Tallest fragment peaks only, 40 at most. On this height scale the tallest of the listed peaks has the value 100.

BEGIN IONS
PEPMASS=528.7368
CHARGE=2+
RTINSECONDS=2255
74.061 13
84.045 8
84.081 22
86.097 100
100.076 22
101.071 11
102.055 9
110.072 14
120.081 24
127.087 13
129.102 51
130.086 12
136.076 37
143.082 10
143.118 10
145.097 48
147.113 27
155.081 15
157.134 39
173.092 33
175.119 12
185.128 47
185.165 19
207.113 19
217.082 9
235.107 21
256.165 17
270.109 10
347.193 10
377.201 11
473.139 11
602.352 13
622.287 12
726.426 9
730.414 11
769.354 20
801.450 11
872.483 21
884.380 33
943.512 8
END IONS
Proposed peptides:
* ATDFNMTEK | 99%
Chemical formula: C44H69N11O17S; Monoisotopic mass: 1055.4594 Da; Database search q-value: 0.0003; Measured neutral mass: 1055.459 Da; Order not fixed by the main ion series: A1-T2, N5-M6, T7-E8
Fragment annotation:
129.102: y1-H2O
145.097: a2
173.092: b2
884.380: y7
147.113: y1
120.081: F immonium
84.081: K-NH3 immonium
769.354: y6
155.081: b2-H2O
74.061: T immonium
622.287: y5
130.086: y1-NH3
377.201: y3
270.109: b3-H2O
102.055: E immonium
84.045: E-H2O immonium
Probable second peptide in the scan: LAAAQAAIAEK, 2+, precursor 528.81. Ions: b2 185.128, b3 256.165, y3 347.193, y6 602.352, y8 801.450, y9 872.483

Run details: Protease used: trypsin.